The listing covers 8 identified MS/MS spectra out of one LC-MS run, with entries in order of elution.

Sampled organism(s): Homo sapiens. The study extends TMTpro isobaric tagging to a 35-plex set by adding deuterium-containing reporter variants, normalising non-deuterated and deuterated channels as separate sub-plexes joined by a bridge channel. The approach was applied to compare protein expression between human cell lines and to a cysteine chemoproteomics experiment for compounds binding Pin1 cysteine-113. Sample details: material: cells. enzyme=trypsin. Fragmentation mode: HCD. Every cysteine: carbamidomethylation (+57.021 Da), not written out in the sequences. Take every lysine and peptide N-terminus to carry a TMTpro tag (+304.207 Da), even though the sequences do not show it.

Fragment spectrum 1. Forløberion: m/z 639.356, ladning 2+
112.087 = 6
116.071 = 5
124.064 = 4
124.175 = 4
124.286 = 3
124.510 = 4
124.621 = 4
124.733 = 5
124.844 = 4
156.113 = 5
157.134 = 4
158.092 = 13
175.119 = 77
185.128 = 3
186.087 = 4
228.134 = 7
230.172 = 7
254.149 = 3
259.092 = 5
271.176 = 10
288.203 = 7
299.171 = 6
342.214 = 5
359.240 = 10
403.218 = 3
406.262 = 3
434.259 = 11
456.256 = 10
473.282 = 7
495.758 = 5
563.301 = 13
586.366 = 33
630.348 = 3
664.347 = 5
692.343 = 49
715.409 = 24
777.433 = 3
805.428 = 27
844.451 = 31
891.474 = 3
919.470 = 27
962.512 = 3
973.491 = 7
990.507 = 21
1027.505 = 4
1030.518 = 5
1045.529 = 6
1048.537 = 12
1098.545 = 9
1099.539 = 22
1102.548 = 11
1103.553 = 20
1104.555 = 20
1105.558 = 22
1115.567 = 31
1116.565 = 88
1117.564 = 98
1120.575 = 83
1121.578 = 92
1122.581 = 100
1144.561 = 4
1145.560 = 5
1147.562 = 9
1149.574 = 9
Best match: EEELNAIR [0.99]
Modifications: only the fixed ones
Taxon: Homo sapiens
Order not shown by the fragments: none
Annotated peaks:
112.087 = 6 R-17 immonium
116.071 = 5 n/a
124.064 = 4 n/a
124.175 = 4 n/a
124.286 = 3 n/a
124.510 = 4 n/a
124.621 = 4 n/a
124.733 = 5 n/a
124.844 = 4 n/a
156.113 = 5 n/a
157.134 = 4 n/a
158.092 = 13 y1-17
175.119 = 77 y1
185.128 = 3 n/a
186.087 = 4 n/a
228.134 = 7 n/a
230.172 = 7 n/a
254.149 = 3 n/a
259.092 = 5 n/a
271.176 = 10 y2-17
288.203 = 7 y2
299.171 = 6 internal LNA
342.214 = 5 y3-17
359.240 = 10 y3
403.218 = 3 n/a
406.262 = 3 a1
434.259 = 11 b1
456.256 = 10 y4-17
473.282 = 7 y4
495.758 = 5 n/a
563.301 = 13 b2
586.366 = 33 y5
630.348 = 3 precursor-18^2
664.347 = 5 a3
692.343 = 49 b3
715.409 = 24 y6
777.433 = 3 a4
805.428 = 27 b4
844.451 = 31 y7
891.474 = 3 a5
919.470 = 27 b5
962.512 = 3 a6
973.491 = 7 n/a
990.507 = 21 b6
1027.505 = 4 n/a
1030.518 = 5 n/a
1045.529 = 6 n/a
1048.537 = 12 n/a
1098.545 = 9 n/a
1099.539 = 22 n/a
1102.548 = 11 n/a
1103.553 = 20 n/a
1104.555 = 20 n/a
1105.558 = 22 n/a
1115.567 = 31 n/a
1116.565 = 88 n/a
1117.564 = 98 n/a
1120.575 = 83 n/a
1121.578 = 92 n/a
1122.581 = 100 n/a
1144.561 = 4 n/a
1145.560 = 5 n/a
1147.562 = 9 n/a
1149.574 = 9 n/a

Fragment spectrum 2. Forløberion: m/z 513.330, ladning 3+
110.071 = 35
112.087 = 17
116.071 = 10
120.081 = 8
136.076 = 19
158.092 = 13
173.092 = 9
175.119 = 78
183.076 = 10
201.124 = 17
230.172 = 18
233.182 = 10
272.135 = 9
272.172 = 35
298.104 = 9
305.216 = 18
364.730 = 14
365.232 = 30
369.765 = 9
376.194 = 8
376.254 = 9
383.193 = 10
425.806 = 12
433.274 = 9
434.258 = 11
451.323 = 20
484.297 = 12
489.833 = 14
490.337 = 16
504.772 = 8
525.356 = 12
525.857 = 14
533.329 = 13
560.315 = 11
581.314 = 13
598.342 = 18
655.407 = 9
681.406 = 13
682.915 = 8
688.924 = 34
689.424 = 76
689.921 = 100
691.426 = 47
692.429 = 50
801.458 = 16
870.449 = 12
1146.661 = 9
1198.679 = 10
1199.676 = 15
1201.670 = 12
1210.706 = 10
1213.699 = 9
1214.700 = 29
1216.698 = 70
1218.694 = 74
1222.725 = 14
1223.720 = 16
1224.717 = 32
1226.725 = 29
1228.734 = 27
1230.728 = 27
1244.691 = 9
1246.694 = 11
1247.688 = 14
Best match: KLQALSNR [0.90]
Modifications: only the fixed ones
Taxon: Homo sapiens
Order not shown by the fragments: S6-N7
Annotated peaks:
110.071 = 35 n/a
112.087 = 17 R-17 immonium
116.071 = 10 n/a
120.081 = 8 n/a
136.076 = 19 n/a
158.092 = 13 y1-17
173.092 = 9 n/a
175.119 = 78 y1
183.076 = 10 n/a
201.124 = 17 n/a
230.172 = 18 n/a
233.182 = 10 n/a
272.135 = 9 y2-17
272.172 = 35 n/a
298.104 = 9 n/a
305.216 = 18 intact tag
364.730 = 14 n/a
365.232 = 30 n/a
369.765 = 9 n/a
376.194 = 8 y3
376.254 = 9 n/a
383.193 = 10 n/a
425.806 = 12 b2^2
433.274 = 9 n/a
434.258 = 11 n/a
451.323 = 20 n/a
484.297 = 12 n/a
489.833 = 14 b3^2
490.337 = 16 b3^2 isotope
504.772 = 8 n/a
525.356 = 12 b4^2
525.857 = 14 b4^2 isotope
533.329 = 13 n/a
560.315 = 11 y5
581.314 = 13 n/a
598.342 = 18 n/a
655.407 = 9 n/a
681.406 = 13 n/a
682.915 = 8 n/a
688.924 = 34 n/a
689.424 = 76 n/a
689.921 = 100 n/a
691.426 = 47 n/a
692.429 = 50 n/a
801.458 = 16 y7
870.449 = 12 n/a
1146.661 = 9 n/a
1198.679 = 10 n/a
1199.676 = 15 n/a
1201.670 = 12 n/a
1210.706 = 10 n/a
1213.699 = 9 n/a
1214.700 = 29 n/a
1216.698 = 70 n/a
1218.694 = 74 n/a
1222.725 = 14 n/a
1223.720 = 16 n/a
1224.717 = 32 n/a
1226.725 = 29 n/a
1228.734 = 27 n/a
1230.728 = 27 n/a
1244.691 = 9 n/a
1246.694 = 11 n/a
1247.688 = 14 n/a

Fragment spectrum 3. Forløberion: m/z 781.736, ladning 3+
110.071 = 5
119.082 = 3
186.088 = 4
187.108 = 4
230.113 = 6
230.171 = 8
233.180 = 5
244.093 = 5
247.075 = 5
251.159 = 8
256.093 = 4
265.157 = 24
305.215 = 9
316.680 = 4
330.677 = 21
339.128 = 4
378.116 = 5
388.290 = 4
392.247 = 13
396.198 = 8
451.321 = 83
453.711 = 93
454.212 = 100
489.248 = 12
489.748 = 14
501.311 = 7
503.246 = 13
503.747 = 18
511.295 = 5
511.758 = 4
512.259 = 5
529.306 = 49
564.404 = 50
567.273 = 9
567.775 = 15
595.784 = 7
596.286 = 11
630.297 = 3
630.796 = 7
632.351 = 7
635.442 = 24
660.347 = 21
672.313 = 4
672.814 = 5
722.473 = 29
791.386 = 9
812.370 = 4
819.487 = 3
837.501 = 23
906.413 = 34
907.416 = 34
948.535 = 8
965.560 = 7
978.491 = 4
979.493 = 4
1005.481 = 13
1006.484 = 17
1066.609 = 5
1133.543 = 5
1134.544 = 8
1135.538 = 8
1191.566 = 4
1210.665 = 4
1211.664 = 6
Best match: SHMMDVQGSTQDSAIK [0.99]
Modifications: only the fixed ones
Taxon: Homo sapiens
Order not shown by the fragments: none
Annotated peaks:
110.071 = 5 H immonium
119.082 = 3 n/a
186.088 = 4 internal QG
187.108 = 4 n/a
230.113 = 6 internal TQ
230.171 = 8 n/a
233.180 = 5 n/a
244.093 = 5 internal QD
247.075 = 5 internal MD
251.159 = 8 n/a
256.093 = 4 n/a
265.157 = 24 b2^2
305.215 = 9 intact tag
316.680 = 4 n/a
330.677 = 21 b3^2
339.128 = 4 n/a
378.116 = 5 internal MMD
388.290 = 4 n/a
392.247 = 13 b1
396.198 = 8 b4^2
451.321 = 83 y1
453.711 = 93 b5^2
454.212 = 100 b5^2 isotope
489.248 = 12 n/a
489.748 = 14 n/a
501.311 = 7 a2
503.246 = 13 b6^2
503.747 = 18 n/a
511.295 = 5 b2-18
511.758 = 4 n/a
512.259 = 5 n/a
529.306 = 49 b2
564.404 = 50 y2
567.273 = 9 b7^2
567.775 = 15 n/a
595.784 = 7 b8^2
596.286 = 11 n/a
630.297 = 3 b9-18^2
630.796 = 7 n/a
632.351 = 7 a3
635.442 = 24 y3
660.347 = 21 b3
672.313 = 4 n/a
672.814 = 5 n/a
722.473 = 29 y4
791.386 = 9 b4
812.370 = 4 n/a
819.487 = 3 y5-18
837.501 = 23 y5
906.413 = 34 b5
907.416 = 34 b5 isotope
948.535 = 8 y6-17
965.560 = 7 y6
978.491 = 4 n/a
979.493 = 4 n/a
1005.481 = 13 b6
1006.484 = 17 b6 isotope
1066.609 = 5 y7
1133.543 = 5 b7
1134.544 = 8 n/a
1135.538 = 8 n/a
1191.566 = 4 n/a
1210.665 = 4 y9
1211.664 = 6 n/a

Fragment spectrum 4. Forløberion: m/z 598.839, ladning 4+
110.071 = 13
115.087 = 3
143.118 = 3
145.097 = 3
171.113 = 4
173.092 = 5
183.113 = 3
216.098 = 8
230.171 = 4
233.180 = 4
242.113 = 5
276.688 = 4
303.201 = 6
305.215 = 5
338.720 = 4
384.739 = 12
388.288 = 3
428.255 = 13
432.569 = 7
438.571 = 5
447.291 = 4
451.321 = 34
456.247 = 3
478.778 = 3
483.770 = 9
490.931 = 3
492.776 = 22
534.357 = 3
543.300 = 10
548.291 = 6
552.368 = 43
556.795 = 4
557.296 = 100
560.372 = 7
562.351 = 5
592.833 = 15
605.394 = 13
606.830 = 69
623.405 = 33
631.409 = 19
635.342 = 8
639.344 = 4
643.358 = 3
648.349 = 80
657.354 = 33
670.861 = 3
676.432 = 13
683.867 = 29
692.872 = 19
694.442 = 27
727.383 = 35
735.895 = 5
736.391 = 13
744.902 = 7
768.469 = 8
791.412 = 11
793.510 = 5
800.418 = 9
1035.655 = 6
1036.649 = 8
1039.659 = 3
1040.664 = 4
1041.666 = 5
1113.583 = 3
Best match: AALAHSEEVTASQVAATK [0.99]
Modifications: only the fixed ones
Taxon: Homo sapiens
Order not shown by the fragments: A1-A2
Annotated peaks:
110.071 = 13 H immonium
115.087 = 3 n/a
143.118 = 3 internal VA-28
145.097 = 3 internal TA-28
171.113 = 4 internal VA
173.092 = 5 internal TA
183.113 = 3 n/a
216.098 = 8 internal SQ
230.171 = 4 n/a
233.180 = 4 n/a
242.113 = 5 n/a
276.688 = 4 y2^2
303.201 = 6 y3-18^2
305.215 = 5 intact tag
338.720 = 4 y4-18^2
384.739 = 12 b5^2
388.288 = 3 n/a
428.255 = 13 b6^2
432.569 = 7 n/a
438.571 = 5 n/a
447.291 = 4 b2
451.321 = 34 y1
456.247 = 3 n/a
478.778 = 3 n/a
483.770 = 9 b7-18^2
490.931 = 3 n/a
492.776 = 22 b7^2
534.357 = 3 y2-18
543.300 = 10 n/a
548.291 = 6 b8-18^2
552.368 = 43 y2
556.795 = 4 n/a
557.296 = 100 b8^2
560.372 = 7 b3
562.351 = 5 n/a
592.833 = 15 n/a
605.394 = 13 y3-18
606.830 = 69 b9^2
623.405 = 33 y3
631.409 = 19 b4
635.342 = 8 n/a
639.344 = 4 n/a
643.358 = 3 n/a
648.349 = 80 b10-18^2
657.354 = 33 b10^2
670.861 = 3 n/a
676.432 = 13 y4-18
683.867 = 29 b11-18^2
692.872 = 19 b11^2
694.442 = 27 y4
727.383 = 35 b12-18^2
735.895 = 5 n/a
736.391 = 13 b12^2
744.902 = 7 n/a
768.469 = 8 b5
791.412 = 11 b13-18^2
793.510 = 5 y5
800.418 = 9 b13^2
1035.655 = 6 n/a
1036.649 = 8 n/a
1039.659 = 3 n/a
1040.664 = 4 n/a
1041.666 = 5 n/a
1113.583 = 3 b8

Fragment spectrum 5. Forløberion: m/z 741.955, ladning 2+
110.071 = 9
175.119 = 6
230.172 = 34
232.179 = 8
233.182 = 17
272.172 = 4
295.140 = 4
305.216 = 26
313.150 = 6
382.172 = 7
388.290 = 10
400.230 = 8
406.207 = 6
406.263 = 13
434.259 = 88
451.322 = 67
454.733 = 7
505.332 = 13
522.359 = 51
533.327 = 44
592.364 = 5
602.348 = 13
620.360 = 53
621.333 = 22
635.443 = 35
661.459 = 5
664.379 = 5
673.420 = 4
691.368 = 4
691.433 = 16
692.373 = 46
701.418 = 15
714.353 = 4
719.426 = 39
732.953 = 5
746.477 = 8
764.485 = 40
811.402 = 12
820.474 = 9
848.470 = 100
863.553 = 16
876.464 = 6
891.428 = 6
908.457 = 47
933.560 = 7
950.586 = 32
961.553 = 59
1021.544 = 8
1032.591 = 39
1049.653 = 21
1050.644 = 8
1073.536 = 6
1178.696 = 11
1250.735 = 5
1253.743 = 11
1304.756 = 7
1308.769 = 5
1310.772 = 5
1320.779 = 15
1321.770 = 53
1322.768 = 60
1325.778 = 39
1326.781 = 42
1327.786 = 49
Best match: EVSVELAK [0.99]
Modifications: only the fixed ones
Taxon: Homo sapiens
Order not shown by the fragments: none
Annotated peaks:
110.071 = 9 n/a
175.119 = 6 n/a
230.172 = 34 n/a
232.179 = 8 n/a
233.182 = 17 n/a
272.172 = 4 n/a
295.140 = 4 n/a
305.216 = 26 intact tag
313.150 = 6 n/a
382.172 = 7 n/a
388.290 = 10 n/a
400.230 = 8 n/a
406.207 = 6 n/a
406.263 = 13 a1
434.259 = 88 b1
451.322 = 67 y1
454.733 = 7 n/a
505.332 = 13 a2
522.359 = 51 y2
533.327 = 44 b2
592.364 = 5 a3
602.348 = 13 b3-18
620.360 = 53 b3
621.333 = 22 n/a
635.443 = 35 y3
661.459 = 5 n/a
664.379 = 5 n/a
673.420 = 4 n/a
691.368 = 4 n/a
691.433 = 16 a4
692.373 = 46 n/a
701.418 = 15 b4-18
714.353 = 4 n/a
719.426 = 39 b4
732.953 = 5 precursor-18^2
746.477 = 8 y4-18
764.485 = 40 y4
811.402 = 12 n/a
820.474 = 9 a5
848.470 = 100 b5
863.553 = 16 y5
876.464 = 6 n/a
891.428 = 6 n/a
908.457 = 47 n/a
933.560 = 7 y6-17
950.586 = 32 y6
961.553 = 59 b6
1021.544 = 8 n/a
1032.591 = 39 b7
1049.653 = 21 y7
1050.644 = 8 n/a
1073.536 = 6 n/a
1178.696 = 11 n/a
1250.735 = 5 n/a
1253.743 = 11 n/a
1304.756 = 7 n/a
1308.769 = 5 n/a
1310.772 = 5 n/a
1320.779 = 15 n/a
1321.770 = 53 n/a
1322.768 = 60 n/a
1325.778 = 39 n/a
1326.781 = 42 n/a
1327.786 = 49 n/a

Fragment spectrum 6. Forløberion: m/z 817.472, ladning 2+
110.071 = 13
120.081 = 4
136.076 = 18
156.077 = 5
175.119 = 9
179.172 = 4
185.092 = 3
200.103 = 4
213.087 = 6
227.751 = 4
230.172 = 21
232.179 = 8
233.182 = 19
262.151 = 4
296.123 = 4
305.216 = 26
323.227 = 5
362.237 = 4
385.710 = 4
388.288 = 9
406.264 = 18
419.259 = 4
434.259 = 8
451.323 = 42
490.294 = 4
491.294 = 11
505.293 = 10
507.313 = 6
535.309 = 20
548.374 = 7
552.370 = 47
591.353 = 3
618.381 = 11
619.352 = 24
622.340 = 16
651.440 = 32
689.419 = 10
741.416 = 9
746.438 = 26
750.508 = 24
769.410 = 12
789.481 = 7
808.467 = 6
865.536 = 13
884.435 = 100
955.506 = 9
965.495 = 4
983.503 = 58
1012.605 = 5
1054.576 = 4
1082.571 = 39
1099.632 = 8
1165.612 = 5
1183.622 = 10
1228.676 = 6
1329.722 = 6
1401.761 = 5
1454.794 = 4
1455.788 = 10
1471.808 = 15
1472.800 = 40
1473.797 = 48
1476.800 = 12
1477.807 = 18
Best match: TESFDVVTK [0.99]
Modifications: only the fixed ones
Taxon: Homo sapiens
Order not shown by the fragments: none
Annotated peaks:
110.071 = 13 n/a
120.081 = 4 F immonium
136.076 = 18 n/a
156.077 = 5 n/a
175.119 = 9 n/a
179.172 = 4 n/a
185.092 = 3 n/a
200.103 = 4 n/a
213.087 = 6 n/a
227.751 = 4 n/a
230.172 = 21 n/a
232.179 = 8 n/a
233.182 = 19 n/a
262.151 = 4 n/a
296.123 = 4 n/a
305.216 = 26 intact tag
323.227 = 5 n/a
362.237 = 4 n/a
385.710 = 4 n/a
388.288 = 9 n/a
406.264 = 18 b1
419.259 = 4 n/a
434.259 = 8 n/a
451.323 = 42 y1
490.294 = 4 n/a
491.294 = 11 n/a
505.293 = 10 n/a
507.313 = 6 a2
535.309 = 20 b2
548.374 = 7 n/a
552.370 = 47 y2
591.353 = 3 n/a
618.381 = 11 n/a
619.352 = 24 n/a
622.340 = 16 b3
651.440 = 32 y3
689.419 = 10 n/a
741.416 = 9 a4
746.438 = 26 n/a
750.508 = 24 y4
769.410 = 12 b4
789.481 = 7 n/a
808.467 = 6 precursor-18^2
865.536 = 13 y5
884.435 = 100 b5
955.506 = 9 a6
965.495 = 4 b6-18
983.503 = 58 b6
1012.605 = 5 y6
1054.576 = 4 a7
1082.571 = 39 b7
1099.632 = 8 y7
1165.612 = 5 b8-18
1183.622 = 10 b8
1228.676 = 6 y8
1329.722 = 6 n/a
1401.761 = 5 n/a
1454.794 = 4 n/a
1455.788 = 10 n/a
1471.808 = 15 n/a
1472.800 = 40 n/a
1473.797 = 48 n/a
1476.800 = 12 n/a
1477.807 = 18 n/a

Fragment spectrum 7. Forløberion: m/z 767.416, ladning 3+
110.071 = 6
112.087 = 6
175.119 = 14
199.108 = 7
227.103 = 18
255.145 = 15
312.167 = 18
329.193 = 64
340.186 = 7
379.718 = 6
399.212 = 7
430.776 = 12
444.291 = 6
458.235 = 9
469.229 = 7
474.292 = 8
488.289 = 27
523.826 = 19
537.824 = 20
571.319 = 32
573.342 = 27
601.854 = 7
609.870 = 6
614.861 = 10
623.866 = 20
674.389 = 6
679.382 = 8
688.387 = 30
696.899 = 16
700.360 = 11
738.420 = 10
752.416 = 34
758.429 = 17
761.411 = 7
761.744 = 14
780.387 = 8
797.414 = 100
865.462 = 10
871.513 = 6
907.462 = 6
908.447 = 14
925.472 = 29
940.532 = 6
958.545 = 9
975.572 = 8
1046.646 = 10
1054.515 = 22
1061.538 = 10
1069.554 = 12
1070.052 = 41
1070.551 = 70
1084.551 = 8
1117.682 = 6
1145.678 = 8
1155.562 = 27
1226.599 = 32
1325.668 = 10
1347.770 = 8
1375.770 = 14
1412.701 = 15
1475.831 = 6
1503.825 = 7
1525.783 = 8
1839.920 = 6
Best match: RWQLSVATEQPELEGPR [0.99]
Modifications: only the fixed ones
Taxon: Homo sapiens
Order not shown by the fragments: W2-Q3, G15-P16
Annotated peaks:
110.071 = 6 n/a
112.087 = 6 R-17 immonium
175.119 = 14 y1
199.108 = 7 internal PE-28
227.103 = 18 internal PE
255.145 = 15 y2-17
312.167 = 18 y3-17
329.193 = 64 y3
340.186 = 7 internal PEL
379.718 = 6 b3-17^2
399.212 = 7 y7^2
430.776 = 12 n/a
444.291 = 6 n/a
458.235 = 9 y4
469.229 = 7 internal PELE
474.292 = 8 n/a
488.289 = 27 b5^2
523.826 = 19 n/a
537.824 = 20 b6^2
571.319 = 32 y5
573.342 = 27 b7^2
601.854 = 7 n/a
609.870 = 6 n/a
614.861 = 10 b8-18^2
623.866 = 20 b8^2
674.389 = 6 n/a
679.382 = 8 b9-18^2
688.387 = 30 b9^2
696.899 = 16 n/a
700.360 = 11 y6
738.420 = 10 n/a
752.416 = 34 b10^2
758.429 = 17 b3-17
761.411 = 7 precursor-18^3
761.744 = 14 precursor-17^3
780.387 = 8 y7-17
797.414 = 100 y7
865.462 = 10 b12^2
871.513 = 6 b4-17
907.462 = 6 y8-18
908.447 = 14 y8-17
925.472 = 29 y8
940.532 = 6 n/a
958.545 = 9 b5-17
975.572 = 8 b5
1046.646 = 10 n/a
1054.515 = 22 y9
1061.538 = 10 n/a
1069.554 = 12 n/a
1070.052 = 41 n/a
1070.551 = 70 n/a
1084.551 = 8 n/a
1117.682 = 6 a7
1145.678 = 8 b7
1155.562 = 27 y10
1226.599 = 32 y11
1325.668 = 10 y12
1347.770 = 8 a9
1375.770 = 14 b9
1412.701 = 15 y13
1475.831 = 6 a10
1503.825 = 7 b10
1525.783 = 8 y14
1839.920 = 6 y16

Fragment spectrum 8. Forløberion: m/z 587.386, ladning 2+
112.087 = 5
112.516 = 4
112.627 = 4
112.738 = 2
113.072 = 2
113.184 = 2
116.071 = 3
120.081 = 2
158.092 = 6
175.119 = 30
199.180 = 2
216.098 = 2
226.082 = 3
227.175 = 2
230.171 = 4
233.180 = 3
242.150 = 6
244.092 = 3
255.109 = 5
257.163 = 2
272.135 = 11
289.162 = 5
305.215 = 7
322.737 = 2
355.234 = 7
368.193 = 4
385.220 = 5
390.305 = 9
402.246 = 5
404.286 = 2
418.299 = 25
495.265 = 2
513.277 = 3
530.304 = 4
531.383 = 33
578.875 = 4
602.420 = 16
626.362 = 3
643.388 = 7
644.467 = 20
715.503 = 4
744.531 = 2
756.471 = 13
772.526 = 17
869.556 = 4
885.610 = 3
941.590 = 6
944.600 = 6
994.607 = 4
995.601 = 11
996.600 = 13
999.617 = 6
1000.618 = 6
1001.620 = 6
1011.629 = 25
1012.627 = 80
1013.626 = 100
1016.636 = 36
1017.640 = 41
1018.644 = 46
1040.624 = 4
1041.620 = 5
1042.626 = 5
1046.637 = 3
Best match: IILQLNR [0.99]
Modifications: only the fixed ones
Taxon: Homo sapiens
Order not shown by the fragments: none
Annotated peaks:
112.087 = 5 R-17 immonium
112.516 = 4 n/a
112.627 = 4 n/a
112.738 = 2 n/a
113.072 = 2 n/a
113.184 = 2 n/a
116.071 = 3 n/a
120.081 = 2 n/a
158.092 = 6 y1-17
175.119 = 30 y1
199.180 = 2 n/a
216.098 = 2 n/a
226.082 = 3 n/a
227.175 = 2 n/a
230.171 = 4 n/a
233.180 = 3 n/a
242.150 = 6 n/a
244.092 = 3 n/a
255.109 = 5 n/a
257.163 = 2 n/a
272.135 = 11 y2-17
289.162 = 5 y2
305.215 = 7 intact tag
322.737 = 2 n/a
355.234 = 7 internal ILQ
368.193 = 4 n/a
385.220 = 5 y3-17
390.305 = 9 a1
402.246 = 5 y3
404.286 = 2 n/a
418.299 = 25 b1
495.265 = 2 n/a
513.277 = 3 y4-17
530.304 = 4 y4
531.383 = 33 b2
578.875 = 4 precursor-17^2
602.420 = 16 n/a
626.362 = 3 y5-17
643.388 = 7 y5
644.467 = 20 b3
715.503 = 4 n/a
744.531 = 2 a4
756.471 = 13 y6
772.526 = 17 b4
869.556 = 4 n/a
885.610 = 3 b5
941.590 = 6 n/a
944.600 = 6 n/a
994.607 = 4 n/a
995.601 = 11 n/a
996.600 = 13 n/a
999.617 = 6 n/a
1000.618 = 6 n/a
1001.620 = 6 n/a
1011.629 = 25 n/a
1012.627 = 80 n/a
1013.626 = 100 n/a
1016.636 = 36 n/a
1017.640 = 41 n/a
1018.644 = 46 n/a
1040.624 = 4 n/a
1041.620 = 5 n/a
1042.626 = 5 n/a
1046.637 = 3 n/a